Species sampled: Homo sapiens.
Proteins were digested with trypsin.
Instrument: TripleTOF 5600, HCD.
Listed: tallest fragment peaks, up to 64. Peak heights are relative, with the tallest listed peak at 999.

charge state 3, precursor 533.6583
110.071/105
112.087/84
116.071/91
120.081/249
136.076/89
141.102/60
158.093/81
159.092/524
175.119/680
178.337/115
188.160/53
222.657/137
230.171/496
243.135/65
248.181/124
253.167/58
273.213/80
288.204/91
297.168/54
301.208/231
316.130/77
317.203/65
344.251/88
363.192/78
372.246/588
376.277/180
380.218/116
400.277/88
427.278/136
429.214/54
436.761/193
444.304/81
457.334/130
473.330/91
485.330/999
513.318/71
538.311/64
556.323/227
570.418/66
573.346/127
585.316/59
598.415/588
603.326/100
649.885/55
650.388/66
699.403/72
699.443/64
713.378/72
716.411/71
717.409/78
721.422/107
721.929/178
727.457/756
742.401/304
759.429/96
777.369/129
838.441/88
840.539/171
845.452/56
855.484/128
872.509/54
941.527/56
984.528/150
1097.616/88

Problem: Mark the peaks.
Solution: 175.119 y(1) | 444.304 y(3) | 222.657 y(3)^2 | 573.346 y(4) | 759.429 y(5) | 380.218 y(5)^2 | 872.509 y(6) | 436.761 y(6)^2 | 649.885 y(10)^2 | 301.208 b(1) | 372.246 b(2) | 485.330 b(3) | 598.415 b(4) | 727.457 b(5) | 840.539 b(6) | 158.093 y(1)-NH3 | 427.278 y(3)-NH3 | 556.323 y(4)-NH3 | 742.401 y(5)-NH3 | 855.484 y(6)-NH3 | 984.528 y(7)-NH3 | 1097.616 y(8)-NH3 | 273.213 a(1) | 344.251 a(2) | 457.334 a(3) | 570.418 a(4) | 243.135 internal LE | 316.130 internal WE | 429.214 internal ELW | 585.316 internal WELR | 112.087 imm R-NH3 | 159.092 imm W | 230.171 cleaved tag | 650.388 y(10)^2 13C

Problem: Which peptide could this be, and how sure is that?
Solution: (tmt)-AALLELWELRR (99%)